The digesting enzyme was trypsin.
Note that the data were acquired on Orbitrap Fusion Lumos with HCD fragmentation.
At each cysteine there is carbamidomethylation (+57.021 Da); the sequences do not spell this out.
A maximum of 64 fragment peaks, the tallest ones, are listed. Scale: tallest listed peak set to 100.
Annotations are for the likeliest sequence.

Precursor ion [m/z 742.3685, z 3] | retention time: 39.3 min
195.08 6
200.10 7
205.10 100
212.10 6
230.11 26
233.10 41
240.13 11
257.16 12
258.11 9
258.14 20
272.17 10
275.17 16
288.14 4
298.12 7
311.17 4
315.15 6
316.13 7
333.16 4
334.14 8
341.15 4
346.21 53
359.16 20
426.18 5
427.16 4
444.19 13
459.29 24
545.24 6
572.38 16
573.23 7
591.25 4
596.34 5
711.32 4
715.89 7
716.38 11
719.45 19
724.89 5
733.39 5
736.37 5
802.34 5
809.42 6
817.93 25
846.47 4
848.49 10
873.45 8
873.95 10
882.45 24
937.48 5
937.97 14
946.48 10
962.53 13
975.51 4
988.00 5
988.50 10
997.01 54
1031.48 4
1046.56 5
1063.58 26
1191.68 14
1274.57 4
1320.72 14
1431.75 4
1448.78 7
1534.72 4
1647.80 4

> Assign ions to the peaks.
* 205.10 = a2
* 997.01 = y16++
* 346.21 = y3
* 233.10 = b2
* 230.11 = TQ internal
* 1063.58 = y9
* 817.93 = y13++
* 459.29 = y4
* 882.45 = y14++
* 258.14 = y2-NH3
* 359.16 = TQE internal
* 719.45 = y6
* 275.17 = y2
* 572.38 = y5
* 1320.72 = y11
* 1191.68 = y10
* 937.97 = y15-NH3++
* 962.53 = y8
* 444.19 = b4-H2O
* 257.16 = y2-H2O
* 716.38 = y12-NH3++
* 988.50 = y16-NH3++
* 848.49 = y7
* 873.95 = y14-NH3++
* 946.48 = y15++
* 258.11 = QE internal
* 873.45 = y14-H2O++
* 334.14 = b3
* 200.10 = AQ internal
* 715.89 = y12-H2O++
* 1448.78 = y12
* 316.13 = b3-H2O
* 573.23 = b5-H2O
* 212.10 = TQ-H2O internal
* 545.24 = TQEW internal
* 315.15 = WQ internal
* 809.42 = y13-NH3++
* 596.34 = y10++
* 988.00 = y16-H2O++
* 1046.56 = y9-NH3
* 724.89 = y12++
* 736.37 = precursor-H2O+++
* 937.48 = y15-H2O++
* 1431.75 = y12-NH3
* 341.15 = TQE-H2O internal
* 591.25 = b5
* 1031.48 = b17-NH3++

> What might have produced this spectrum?
TMTQEWQEKTNEFLIAQK [99%]

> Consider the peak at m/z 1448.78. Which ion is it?
The annotation at m/z 1448.78 is y12, which stands for the last 12 residues (QEKTNEFLIAQK), charge 1+.